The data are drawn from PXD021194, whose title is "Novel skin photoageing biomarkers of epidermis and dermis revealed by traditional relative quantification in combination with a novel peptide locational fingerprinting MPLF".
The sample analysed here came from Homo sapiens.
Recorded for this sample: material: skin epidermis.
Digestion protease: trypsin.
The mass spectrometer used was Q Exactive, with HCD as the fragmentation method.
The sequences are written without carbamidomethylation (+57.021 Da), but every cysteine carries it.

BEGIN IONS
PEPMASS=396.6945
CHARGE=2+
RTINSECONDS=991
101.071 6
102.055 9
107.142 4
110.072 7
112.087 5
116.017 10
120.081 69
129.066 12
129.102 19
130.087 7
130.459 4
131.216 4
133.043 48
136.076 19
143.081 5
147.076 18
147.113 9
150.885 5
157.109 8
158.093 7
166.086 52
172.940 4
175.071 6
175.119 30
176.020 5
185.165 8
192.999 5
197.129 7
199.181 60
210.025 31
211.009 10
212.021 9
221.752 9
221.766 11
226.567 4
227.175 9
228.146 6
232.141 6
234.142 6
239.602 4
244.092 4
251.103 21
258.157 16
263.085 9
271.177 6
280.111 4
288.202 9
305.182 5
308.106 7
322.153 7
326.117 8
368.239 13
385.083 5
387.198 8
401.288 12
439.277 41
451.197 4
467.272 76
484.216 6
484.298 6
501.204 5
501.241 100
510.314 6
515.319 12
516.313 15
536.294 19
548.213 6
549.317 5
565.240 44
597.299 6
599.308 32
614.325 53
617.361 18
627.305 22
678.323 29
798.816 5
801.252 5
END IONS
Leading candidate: RAPAACF
Confidence: likely, 70%
Observed mass: 791.374 Da
Fragment assignments: 166.086 [y1+], 326.117 [y2+], 565.240 [y5+], 228.146 [b2+], 467.272 [b5+], 234.142 [b5++], 627.305 [b6+], 308.106 [y2-H2O+], 439.277 [a5+], 599.308 [a6+], 112.087 [immonium R-NH3], 120.081 [immonium F], 133.043 [immonium C(cam)]